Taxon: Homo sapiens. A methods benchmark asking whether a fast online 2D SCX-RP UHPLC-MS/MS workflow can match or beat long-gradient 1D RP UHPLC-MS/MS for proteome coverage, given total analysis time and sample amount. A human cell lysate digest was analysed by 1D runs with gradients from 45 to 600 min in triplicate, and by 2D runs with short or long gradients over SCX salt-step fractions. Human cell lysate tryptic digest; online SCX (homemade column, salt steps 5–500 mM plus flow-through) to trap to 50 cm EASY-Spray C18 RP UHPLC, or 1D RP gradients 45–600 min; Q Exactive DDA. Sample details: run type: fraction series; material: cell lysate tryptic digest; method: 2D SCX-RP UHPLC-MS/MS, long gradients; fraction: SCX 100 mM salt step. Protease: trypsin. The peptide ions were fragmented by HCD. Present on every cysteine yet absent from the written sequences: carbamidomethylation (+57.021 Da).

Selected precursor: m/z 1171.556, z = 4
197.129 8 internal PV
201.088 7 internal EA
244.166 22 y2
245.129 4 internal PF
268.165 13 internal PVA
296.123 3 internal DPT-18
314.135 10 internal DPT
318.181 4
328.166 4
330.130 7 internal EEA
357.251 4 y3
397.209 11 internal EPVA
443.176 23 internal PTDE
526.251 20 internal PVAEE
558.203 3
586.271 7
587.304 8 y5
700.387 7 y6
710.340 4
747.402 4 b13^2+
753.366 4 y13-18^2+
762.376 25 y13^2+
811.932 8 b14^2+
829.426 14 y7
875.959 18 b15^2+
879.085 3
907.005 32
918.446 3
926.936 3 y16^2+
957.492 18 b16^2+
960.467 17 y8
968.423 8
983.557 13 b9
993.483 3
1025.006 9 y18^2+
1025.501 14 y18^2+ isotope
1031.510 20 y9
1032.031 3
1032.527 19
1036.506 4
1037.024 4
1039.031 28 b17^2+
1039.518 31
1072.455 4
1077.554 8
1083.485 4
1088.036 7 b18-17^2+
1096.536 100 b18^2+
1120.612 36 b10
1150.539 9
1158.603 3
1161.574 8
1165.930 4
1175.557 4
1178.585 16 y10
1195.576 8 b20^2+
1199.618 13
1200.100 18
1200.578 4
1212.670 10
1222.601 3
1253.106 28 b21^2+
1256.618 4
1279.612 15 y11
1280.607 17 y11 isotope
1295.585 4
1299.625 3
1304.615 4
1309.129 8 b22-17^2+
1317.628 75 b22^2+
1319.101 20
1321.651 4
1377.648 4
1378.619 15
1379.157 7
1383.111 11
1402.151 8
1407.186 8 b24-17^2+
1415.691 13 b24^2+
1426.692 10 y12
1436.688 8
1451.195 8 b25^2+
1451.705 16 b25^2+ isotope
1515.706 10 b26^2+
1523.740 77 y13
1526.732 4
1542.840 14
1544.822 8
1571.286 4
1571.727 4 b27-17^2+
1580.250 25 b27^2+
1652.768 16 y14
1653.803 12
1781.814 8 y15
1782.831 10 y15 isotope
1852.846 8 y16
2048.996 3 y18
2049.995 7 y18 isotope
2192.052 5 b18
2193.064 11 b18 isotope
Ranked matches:
#1 RITVEEALAHPYLEQYYDPTDEPVAEEPFTFAMELDDLPK via the M+1 peak (90%)
Mods: none | Monoisotopic mass: 4681.2098 Da | Source protein: Mitogen-activated protein kinase 3 (MAPK3, P27361) | Protein positions: 318-357 | Taxon: Homo sapiens | Observed mass: 4682.195 Da (M+1 peak) | Stretches of unproven order: R1-A9, P11-L13, P19-T20, P23-V24, P39-K40